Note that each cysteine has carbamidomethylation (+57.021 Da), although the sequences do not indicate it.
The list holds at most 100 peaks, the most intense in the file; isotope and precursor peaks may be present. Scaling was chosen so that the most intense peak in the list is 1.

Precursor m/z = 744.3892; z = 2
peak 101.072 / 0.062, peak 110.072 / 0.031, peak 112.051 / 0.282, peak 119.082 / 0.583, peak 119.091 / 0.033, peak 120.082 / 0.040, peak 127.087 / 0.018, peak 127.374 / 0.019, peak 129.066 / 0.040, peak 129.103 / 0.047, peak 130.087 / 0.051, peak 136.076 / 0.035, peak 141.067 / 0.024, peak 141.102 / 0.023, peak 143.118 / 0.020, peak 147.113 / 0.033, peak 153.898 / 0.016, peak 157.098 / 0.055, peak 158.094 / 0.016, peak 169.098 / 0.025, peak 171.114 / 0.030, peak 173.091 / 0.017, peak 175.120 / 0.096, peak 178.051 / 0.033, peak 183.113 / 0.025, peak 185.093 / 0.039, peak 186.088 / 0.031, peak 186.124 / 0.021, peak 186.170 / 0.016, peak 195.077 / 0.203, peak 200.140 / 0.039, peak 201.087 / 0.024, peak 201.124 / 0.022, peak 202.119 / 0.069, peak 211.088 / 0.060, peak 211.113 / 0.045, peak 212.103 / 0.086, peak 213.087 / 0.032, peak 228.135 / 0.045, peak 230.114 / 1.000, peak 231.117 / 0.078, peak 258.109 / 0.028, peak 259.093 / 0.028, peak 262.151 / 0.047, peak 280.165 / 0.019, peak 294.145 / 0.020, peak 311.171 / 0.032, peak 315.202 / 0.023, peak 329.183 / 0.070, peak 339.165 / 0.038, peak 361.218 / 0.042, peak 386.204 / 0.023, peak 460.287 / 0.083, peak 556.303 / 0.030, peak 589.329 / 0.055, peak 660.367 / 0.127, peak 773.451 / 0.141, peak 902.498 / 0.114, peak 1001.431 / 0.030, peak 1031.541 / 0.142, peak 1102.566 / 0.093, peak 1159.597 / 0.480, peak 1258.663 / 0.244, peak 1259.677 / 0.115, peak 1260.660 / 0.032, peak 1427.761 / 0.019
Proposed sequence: TQVGAEEIAEVVSR
Confidence: 0.99
Modified residues: none | Calculated monoisotopic mass: 1486.7627 Da | Precursor mass error: +0.7 ppm | Intensity explained: 65% | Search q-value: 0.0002 | From protein: Chaperone protein ClpB (clpB1, Q0K9H5) | Species: Cupriavidus necator | Neutral mass: 1486.764 Da | Order taken from the database: T1-Q2
Explained peaks:
- 101.072: imm Q
- 129.066: int. GA
- 129.103: int. VG-CO
- 157.098: int. VG
- 158.094: y(1)-NH3
- 173.091: int. AE-CO
- 175.120: y(1)
- 200.140: int. QV-CO
- 201.087: int. AE
- 202.119: a(2)
- 212.103: b(2)-H2O
- 213.087: b(2)-NH3
- 228.135: int. QV
- 230.114: b(2)
- 231.117: b(2) M+1
- 258.109: int. GAE
- 259.093: int. EE
- 262.151: y(2)
- 311.171: b(3)-H2O
- 329.183: b(3)
- 361.218: y(3)
- 386.204: b(4)
- 460.287: y(4)
- 589.329: y(5)
- 660.367: y(6)
- 773.451: y(7)
- 902.498: y(8)
- 1031.541: y(9)
- 1102.566: y(10)
- 1159.597: y(11)
- 1258.663: y(12)
- 1259.677: y(12) M+1

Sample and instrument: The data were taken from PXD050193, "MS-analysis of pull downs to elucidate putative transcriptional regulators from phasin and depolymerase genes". The analysed material came from Cupriavidus necator H16. Recorded for this sample: strain: Re2058/pCB113 (derived from H16); material: promoter pull-down eluate from crude protein extract; medium: mineral salts medium with canola oil and urea; treatment: promoter DNA pull-down. For digestion, trypsin was used. The experiment used Q Exactive HF as its mass spectrometer. Fragments with a clear isotope pattern were recalculated as singly charged ions.